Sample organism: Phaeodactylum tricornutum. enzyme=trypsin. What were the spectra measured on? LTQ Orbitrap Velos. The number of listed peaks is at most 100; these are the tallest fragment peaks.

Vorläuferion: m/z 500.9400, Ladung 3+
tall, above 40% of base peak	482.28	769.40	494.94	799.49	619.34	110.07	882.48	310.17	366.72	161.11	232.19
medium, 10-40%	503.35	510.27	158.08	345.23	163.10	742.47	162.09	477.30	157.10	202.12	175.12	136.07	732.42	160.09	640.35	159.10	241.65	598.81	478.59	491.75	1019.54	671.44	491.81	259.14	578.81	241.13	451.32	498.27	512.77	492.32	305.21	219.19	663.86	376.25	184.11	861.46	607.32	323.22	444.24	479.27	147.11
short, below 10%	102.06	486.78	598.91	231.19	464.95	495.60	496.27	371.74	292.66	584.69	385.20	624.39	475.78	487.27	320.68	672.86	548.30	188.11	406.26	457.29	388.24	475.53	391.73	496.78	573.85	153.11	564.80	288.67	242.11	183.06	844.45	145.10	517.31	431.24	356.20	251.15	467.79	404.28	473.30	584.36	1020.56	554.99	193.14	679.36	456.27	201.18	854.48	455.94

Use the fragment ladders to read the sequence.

Precursor at m/z 500.9400 and 3+, hence neutral mass 1499.798 Da.

Series: y; read from: C-terminus; start: water plus a proton (19.018):
y1 175.12: +156.10 = R
y3 345.23: +170.11 = possibly A + V, or G + L/I
y4 482.28: +137.05 = H
y5 619.34: +137.06 = H
y6 732.42: +113.08 = L/I
y7 861.46: +129.04 = E
MH+ minus the last y ion: 639.35 = unidentified residues

b fragments, read from the N-terminus, starting with one proton (1.007):
b1 406.26: +405.25 = T with the terminal +304.21
b2 477.30: +71.04 = A
b3 640.35: +163.05 = Y
b4 769.40: +129.05 = E
b5 882.48: +113.08 = L/I
b6 1019.54: +137.06 = H

So far the sequence reads (itraq8)-TAYELHH{170.11}R, with masses in place of the unread parts. L is written for L/I.

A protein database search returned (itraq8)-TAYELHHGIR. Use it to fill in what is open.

170.11 Da is GI, whose residues add up to 170.106.
Calculated mass 1499.815 Da; observed 1499.798 Da.

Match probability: 90%
Peak assignments: 102.06 E immonium, 110.07 H immonium, 136.07 Y immonium, 175.12 y1, 241.65 y4 2+, 251.15 internal LH, 305.21 whole tag, 310.17 y5 2+, 345.23 y3, 366.72 y6 2+, 406.26 b1, 431.24 y7 2+, 477.30 b2, 482.28 y4, 494.94 prec-H2O 3+, 510.27 b6 2+, 512.77 y8 2+, 548.30 y9 2+, 578.81 b7 2+, 607.32 b8 2+, 619.34 y5, 640.35 b3, 663.86 b9 2+, 732.42 y6, 769.40 b4, 844.45 y7-NH3, 861.46 y7, 882.48 b5, 1019.54 b6